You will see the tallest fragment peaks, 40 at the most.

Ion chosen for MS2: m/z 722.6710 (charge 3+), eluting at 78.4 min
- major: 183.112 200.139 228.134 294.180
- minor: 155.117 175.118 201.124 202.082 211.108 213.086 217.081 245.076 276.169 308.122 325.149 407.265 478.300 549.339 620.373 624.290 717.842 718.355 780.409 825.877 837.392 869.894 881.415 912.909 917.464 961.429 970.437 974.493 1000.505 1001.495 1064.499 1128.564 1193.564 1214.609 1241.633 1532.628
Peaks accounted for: 294.180: y2, 407.265: y3, 478.300: y4, 549.339: y5, 620.373: y6, 780.409: y7, 917.464: y8, 1064.499: y9, 717.842: y12 2+, 825.877: y14 2+, 912.909: y16 2+, 228.134: b2, 276.169: y2-H2O, 1000.505: y9-CH4SO, 1128.564: y10-CH4SO, 961.429: y17-NH3 2+, 211.108: b2-NH3, 325.149: b3-NH3, 200.139: a2, 202.082: internal-NS, 217.081: internal-TD, 245.076: internal-DE
Sequences that fit:
1. NLNSSTDELQM[Oxidation]HC[Carbamidomethyl]AAAIFK (0.99)
Modifications: oxidation on M11 and carbamidomethylation on C13 | Elemental formula: C90H144N26O32S2 | Theoretical neutral mass: 2164.9881 Da | Precursor error: +1.4 ppm | Backbone bonds with an ion: 12 of 18 | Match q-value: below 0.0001

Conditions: organism=Mytilus edulis. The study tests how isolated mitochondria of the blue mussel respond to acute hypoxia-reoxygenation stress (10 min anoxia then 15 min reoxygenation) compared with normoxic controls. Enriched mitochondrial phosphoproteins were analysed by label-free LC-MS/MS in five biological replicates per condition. The sample: material: digestive gland mitochondria; extract: phosphoprotein enrichment; treatment: normoxic control. Enzyme used for proteolysis: trypsin. Recorded on Q Exactive.